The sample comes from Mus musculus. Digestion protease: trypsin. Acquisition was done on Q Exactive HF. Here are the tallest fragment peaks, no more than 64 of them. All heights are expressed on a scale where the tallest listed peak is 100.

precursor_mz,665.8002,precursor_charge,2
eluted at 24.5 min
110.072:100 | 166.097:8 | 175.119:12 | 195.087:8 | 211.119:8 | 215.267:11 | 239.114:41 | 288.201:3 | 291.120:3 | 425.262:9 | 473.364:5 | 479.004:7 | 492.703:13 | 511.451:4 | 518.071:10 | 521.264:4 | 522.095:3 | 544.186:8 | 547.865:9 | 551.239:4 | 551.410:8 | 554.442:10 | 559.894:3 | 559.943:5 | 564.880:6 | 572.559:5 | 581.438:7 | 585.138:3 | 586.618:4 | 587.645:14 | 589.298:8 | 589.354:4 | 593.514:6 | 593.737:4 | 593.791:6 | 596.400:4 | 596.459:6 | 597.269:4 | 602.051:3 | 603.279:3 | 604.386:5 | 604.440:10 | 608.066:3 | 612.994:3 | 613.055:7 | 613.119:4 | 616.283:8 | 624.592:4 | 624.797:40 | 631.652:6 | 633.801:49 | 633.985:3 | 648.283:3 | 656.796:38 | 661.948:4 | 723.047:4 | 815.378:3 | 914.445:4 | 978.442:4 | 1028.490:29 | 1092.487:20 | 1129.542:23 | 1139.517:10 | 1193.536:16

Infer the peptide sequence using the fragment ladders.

The precursor ion (m/z 665.8002, charge 2+) has a neutral mass of 1329.586 Da.

Series: y; read from: C-terminus; start: water plus a proton (19.018):
y1 175.119: +156.101 = R
y2 288.201: +113.082 = L/I
y3 425.262: +137.061 = H
y ion 815.378: +390.116 = unidentified residues
y ion 978.442: +163.064 = Y
y ion 1092.487: +114.045 = N
y ion 1193.536: +101.049 = T
Last y ion to MH+: 137.06 = H

What the steps support is HTNY<390.116>HLR; they leave the rest open. Any L could be I.

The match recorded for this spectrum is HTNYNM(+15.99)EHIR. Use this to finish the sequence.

390.116 = NM(+15.99)E (calculated 390.121)
Calculated mass 1329.588 Da; observed 1329.586 Da.

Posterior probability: 0.99
Identified fragments: 175.119 is y1+ | 288.201 is y2+ | 425.262 is y3+ | 815.378 is y6+ | 978.442 is y7+ | 1092.487 is y8+ | 1193.536 is y9+ | 597.269 is y9++ | 239.114 is b2+ | 914.445 is y7-CH4SO+ | 1028.490 is y8-CH4SO+ | 1129.542 is y9-CH4SO+ | 211.119 is a2+ | 633.801 is p-CH4SO++ | 656.796 is p-H2O++ | 110.072 is H immonium